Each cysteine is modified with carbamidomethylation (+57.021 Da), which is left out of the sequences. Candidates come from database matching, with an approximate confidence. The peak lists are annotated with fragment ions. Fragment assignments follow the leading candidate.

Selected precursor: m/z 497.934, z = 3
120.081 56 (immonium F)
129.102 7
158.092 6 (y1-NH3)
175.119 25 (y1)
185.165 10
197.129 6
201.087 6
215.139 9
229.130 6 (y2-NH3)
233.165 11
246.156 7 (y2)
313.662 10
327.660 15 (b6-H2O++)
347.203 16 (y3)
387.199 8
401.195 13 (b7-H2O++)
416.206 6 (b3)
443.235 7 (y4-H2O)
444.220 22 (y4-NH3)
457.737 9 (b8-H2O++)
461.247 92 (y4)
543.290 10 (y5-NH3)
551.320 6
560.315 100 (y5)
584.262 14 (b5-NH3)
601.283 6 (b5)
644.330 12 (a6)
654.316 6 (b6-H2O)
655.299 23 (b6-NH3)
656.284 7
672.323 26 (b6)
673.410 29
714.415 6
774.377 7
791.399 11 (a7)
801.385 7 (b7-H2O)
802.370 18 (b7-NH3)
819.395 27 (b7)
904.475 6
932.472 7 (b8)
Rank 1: QMRQGAFLVNTAR
Certainty: 0.99
Modifications: none; Explained intensity: 81%; Bond coverage: 9 of 12; Protein match: C-terminal-binding protein 1 (CTBP1, Q13363); Protein positions: 254-266; Organism: Homo sapiens; Order not fixed by the main ion series: Q1-R3, Q4-G5

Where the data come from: Organism: Homo sapiens. The digestion used trypsin. Dissociation method: HCD.